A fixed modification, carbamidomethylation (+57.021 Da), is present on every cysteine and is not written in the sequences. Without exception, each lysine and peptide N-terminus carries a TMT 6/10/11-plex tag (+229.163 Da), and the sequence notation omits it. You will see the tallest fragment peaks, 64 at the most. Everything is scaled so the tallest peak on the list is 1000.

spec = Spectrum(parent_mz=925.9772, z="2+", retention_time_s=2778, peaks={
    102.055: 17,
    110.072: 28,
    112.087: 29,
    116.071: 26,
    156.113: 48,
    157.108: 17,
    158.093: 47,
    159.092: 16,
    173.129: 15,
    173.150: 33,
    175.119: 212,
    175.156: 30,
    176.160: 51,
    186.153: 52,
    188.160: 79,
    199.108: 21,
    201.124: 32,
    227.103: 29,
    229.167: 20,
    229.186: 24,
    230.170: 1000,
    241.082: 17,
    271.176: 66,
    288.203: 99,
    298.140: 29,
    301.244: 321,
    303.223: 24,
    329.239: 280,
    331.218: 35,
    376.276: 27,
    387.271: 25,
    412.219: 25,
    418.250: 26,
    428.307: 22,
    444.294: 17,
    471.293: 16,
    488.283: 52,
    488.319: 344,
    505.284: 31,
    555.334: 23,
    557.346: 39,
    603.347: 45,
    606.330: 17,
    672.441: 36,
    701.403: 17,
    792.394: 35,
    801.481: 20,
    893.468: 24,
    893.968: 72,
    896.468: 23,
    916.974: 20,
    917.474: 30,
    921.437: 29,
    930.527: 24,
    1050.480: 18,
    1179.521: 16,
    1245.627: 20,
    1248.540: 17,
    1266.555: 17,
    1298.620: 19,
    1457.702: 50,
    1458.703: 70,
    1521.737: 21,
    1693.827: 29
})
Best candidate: TSSTGEEEESLAILR
Chance of being right: 0.90
Modifications: only the fixed ones
Formula: C74[13C]4H132N19[15N]O31
Mass error: -4.0 ppm
Source protein: Guanine nucleotide exchange factor DBS (Mcf2l, Q64096)
Measured neutral mass: 1849.940 Da
Ions assigned: 102.055 = immonium E, 112.087 = immonium R-NH3, 157.108 = y1-H2O, 158.093 = y1-NH3, 175.119 = y1, 230.170 = tag ion, 271.176 = y2-NH3, 288.203 = y2, 303.223 = a1, 331.218 = b1, 418.250 = b2, 505.284 = b3, 606.330 = b4, 672.441 = y6, 792.394 = b6, 801.481 = y7, 916.974 = p-H2O²⁺, 917.474 = p-NH3²⁺, 921.437 = b7, 930.527 = y8, 1050.480 = b8, 1179.521 = b9, 1245.627 = y11, 1248.540 = b10-H2O, 1266.555 = b10

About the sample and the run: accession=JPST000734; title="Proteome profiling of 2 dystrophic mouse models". Taxon: Mus musculus. Conditions of this sample: strain: C57BL/6 background; material: tibialis anterior muscle; health: mixed: healthy and Duchenne muscular dystrophy models; time: 16 weeks of age; multiplexed genotypes: wild type, mdx, mdx52 (3 mice each); fraction: IEF fraction 24. Enzymatic digestion was performed using trypsin. Peptides were fragmented with HCD and the spectra were recorded on Q Exactive.